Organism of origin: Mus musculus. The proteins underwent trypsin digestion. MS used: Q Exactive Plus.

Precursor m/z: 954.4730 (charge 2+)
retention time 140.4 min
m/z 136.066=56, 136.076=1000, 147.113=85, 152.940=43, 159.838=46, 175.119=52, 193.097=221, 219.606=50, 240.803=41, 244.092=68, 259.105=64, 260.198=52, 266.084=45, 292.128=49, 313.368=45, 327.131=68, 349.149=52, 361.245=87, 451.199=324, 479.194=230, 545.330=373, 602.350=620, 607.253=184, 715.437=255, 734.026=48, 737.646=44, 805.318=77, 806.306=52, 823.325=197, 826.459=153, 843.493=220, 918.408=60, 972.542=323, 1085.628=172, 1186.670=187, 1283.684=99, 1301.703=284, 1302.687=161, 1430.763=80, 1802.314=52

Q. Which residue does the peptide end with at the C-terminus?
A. Residue: lysine (K).

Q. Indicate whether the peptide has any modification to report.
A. Yes, namely cyclisation to pyroglutamate on the N-terminus.

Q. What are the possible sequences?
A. [Gln->pyro-Glu]-QFGYQDTLEQLGPSTIK
Certainty: 99%
Close rivals: none

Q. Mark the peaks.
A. 136.076 immonium Y, 147.113 y1, 244.092 int QD, 259.105 b2, 260.198 y2, 292.128 int YQ, 349.149 int GYQ, 361.245 y3, 451.199 a4, 479.194 b4, 545.330 y5, 602.350 y6, 607.253 b5, 715.437 y7, 805.318 b7-H2O, 806.306 b7-NH3, 823.325 b7, 826.459 y8-NH3, 843.493 y8, 918.408 b8-H2O, 972.542 y9, 1085.628 y10, 1186.670 y11, 1283.684 y12-H2O, 1301.703 y12

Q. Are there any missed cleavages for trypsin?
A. No site was missed.

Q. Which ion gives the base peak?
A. The peak at m/z 136.076 comes from immonium Y, that is, the immonium ion of tyrosine.